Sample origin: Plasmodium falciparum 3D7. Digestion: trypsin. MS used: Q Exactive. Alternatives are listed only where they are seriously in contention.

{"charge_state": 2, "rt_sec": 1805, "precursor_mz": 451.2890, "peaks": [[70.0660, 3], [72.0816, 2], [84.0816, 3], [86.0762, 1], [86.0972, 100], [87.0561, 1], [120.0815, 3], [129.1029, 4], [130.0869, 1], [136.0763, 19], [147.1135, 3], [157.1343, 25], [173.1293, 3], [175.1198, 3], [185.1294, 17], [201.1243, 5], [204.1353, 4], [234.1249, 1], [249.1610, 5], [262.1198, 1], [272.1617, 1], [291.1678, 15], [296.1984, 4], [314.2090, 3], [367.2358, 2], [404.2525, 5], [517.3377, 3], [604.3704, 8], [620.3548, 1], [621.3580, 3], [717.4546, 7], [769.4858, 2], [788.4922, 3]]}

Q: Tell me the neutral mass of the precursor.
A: Take the m/z, subtract 1.00728, multiply what remains by 2, and you get 900.563 Da.

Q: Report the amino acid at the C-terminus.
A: K, that is, lysine.

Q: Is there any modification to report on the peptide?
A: No reportable modification.

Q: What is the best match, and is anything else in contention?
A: LALSLISGK
Certainty: very strong
Also possible: none close

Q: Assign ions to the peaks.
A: imm K-NH3 at 84.0816, imm L/I at 86.0972, y1-H2O at 129.1029, y1-NH3 at 130.0869, y1 at 147.1135, a2 at 157.1343, internal LS-CO at 173.1293, b2 at 185.1294, internal LS at 201.1243, y2 at 204.1353, internal ALS at 272.1617, y3 at 291.1678, internal LSL-H2O at 296.1984, internal LSL at 314.2090, b4-H2O at 367.2358, y4 at 404.2525, y5 at 517.3377, y6 at 604.3704, y7 at 717.4546, y8 at 788.4922

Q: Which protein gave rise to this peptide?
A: RNA 3'-terminal phosphate cyclase-like protein, putative (PF3D7_1471000, Q8I717), residues 13 to 21.

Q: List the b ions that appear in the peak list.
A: b2.

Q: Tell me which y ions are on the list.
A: y1, y2, y3, y4, y5, y6, y7 and y8.